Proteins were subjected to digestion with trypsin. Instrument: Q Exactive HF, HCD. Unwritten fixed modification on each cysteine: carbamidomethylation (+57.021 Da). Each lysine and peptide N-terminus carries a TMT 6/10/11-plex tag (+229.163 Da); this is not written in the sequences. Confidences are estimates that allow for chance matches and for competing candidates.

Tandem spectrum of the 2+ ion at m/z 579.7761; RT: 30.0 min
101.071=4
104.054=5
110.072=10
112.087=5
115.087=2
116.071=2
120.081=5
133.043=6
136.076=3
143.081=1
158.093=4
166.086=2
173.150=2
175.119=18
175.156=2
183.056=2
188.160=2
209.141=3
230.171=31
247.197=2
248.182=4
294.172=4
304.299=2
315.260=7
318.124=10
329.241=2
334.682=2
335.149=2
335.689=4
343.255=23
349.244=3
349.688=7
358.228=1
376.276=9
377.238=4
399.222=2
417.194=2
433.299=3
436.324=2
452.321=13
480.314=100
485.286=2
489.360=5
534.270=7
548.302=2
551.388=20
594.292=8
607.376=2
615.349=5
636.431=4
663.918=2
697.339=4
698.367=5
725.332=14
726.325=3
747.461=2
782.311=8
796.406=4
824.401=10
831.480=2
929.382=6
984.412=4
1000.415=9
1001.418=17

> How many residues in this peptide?
Residues: 7.

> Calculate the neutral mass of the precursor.
Neutral mass = 2 × (m/z − 1.00728) = 1157.538 Da.

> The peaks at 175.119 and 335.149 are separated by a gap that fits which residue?
Spacing 160.030 -> cysteine (C) with carbamidomethylation, residue mass 160.031.

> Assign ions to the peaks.
175.119 is y1 +R, 335.149 is y2 +C, 782.311 is y6, 377.238 is b1 +F, 594.292 is b3 +GC, 725.332 is b4 +M, 824.401 is b5 +V, 158.093 is y1-17, 318.124 is y2-17, 417.194 is y3-17, 349.244 is a1, 697.339 is a4, 796.406 is a5, 104.054 is imm(M), 112.087 is imm(R-17), 120.081 is imm(F), 133.043 is imm(C(cam)), 230.171 is whole tag

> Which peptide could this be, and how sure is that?
- FGCMVCR [near certain, 99%]

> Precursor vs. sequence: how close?
A theoretical m/z of 579.7746 puts the error at +2.6 ppm.

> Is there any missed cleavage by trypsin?
Missed sites: 0.